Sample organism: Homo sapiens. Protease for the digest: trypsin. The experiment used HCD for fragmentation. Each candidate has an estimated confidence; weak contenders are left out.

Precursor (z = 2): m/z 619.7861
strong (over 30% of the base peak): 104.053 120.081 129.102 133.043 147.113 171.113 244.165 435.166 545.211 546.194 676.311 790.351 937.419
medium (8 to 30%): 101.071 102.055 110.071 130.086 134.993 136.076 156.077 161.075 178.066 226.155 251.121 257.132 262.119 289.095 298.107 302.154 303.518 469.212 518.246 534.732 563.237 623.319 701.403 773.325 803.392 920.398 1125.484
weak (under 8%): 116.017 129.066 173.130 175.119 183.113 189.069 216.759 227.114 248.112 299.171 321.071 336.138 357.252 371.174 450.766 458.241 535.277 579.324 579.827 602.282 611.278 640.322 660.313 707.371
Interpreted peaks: y1 = 147.11, y2 = 298.11, y3 = 435.17, y5 = 676.31, y6 = 790.35, y7 = 937.42, y7++ = 469.21, y8++ = 534.73, y9 = 1125.48, b2 = 171.11, b3 = 302.15, y1-H2O = 129.10, y1-NH3 = 130.09, y4-H2O = 545.21, y4-NH3 = 546.19, y6-NH3 = 773.33, y7-NH3 = 920.40, parent-NH3++ = 611.28, GM-CO internal = 161.08, GM internal = 189.07, FN internal = 262.12, GMF internal = 336.14, immonium Q = 101.07, immonium M = 104.05, immonium H = 110.07, immonium F = 120.08
Interpretation: LGMFNIQHC(triox)K - 90%
Modified residues: trioxidation on C9; Molecular formula: C52H83N15O16S2; Calculated monoisotopic mass: 1237.5584 Da; Precursor error: -0.6 ppm; Explained intensity: 64%; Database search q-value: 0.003; Order not shown by the fragments: I6-Q7